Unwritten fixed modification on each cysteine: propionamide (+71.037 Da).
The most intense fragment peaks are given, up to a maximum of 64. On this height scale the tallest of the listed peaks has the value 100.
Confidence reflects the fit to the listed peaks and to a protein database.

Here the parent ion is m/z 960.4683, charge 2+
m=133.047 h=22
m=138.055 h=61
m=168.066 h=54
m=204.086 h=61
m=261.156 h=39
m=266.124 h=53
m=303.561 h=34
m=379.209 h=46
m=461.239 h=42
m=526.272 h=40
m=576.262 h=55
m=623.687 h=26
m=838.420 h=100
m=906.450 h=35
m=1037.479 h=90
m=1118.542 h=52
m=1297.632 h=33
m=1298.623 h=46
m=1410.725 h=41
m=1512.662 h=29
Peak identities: y3 = 261.16, y5 = 461.24, y6 = 576.26, y11 = 1037.48, y13 = 1297.63, y14 = 1410.73, y16^2 = 838.42, int HQ = 266.12, int HQL = 379.21
Sequence: M[Oxidation]PHQLFIGGTFVDAEGGK
Confidence: strong
Precursor mass error: -1.4 ppm | Explained intensity: 52% | Observed mass: 1918.922 Da | Residues the ladder does not order: M1-P2, H3-Q4, F6-I7, G8-V12, A14-E15, G16-K18

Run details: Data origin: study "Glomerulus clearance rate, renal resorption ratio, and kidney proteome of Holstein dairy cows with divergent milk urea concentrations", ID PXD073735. Organism of origin: Bos taurus. Recorded for this sample: strain: German Holstein; material: kidney cortex and medulla; medium: total mixed ration, 15% crude protein. Digestion was done with trypsin. Run on Q Exactive HF.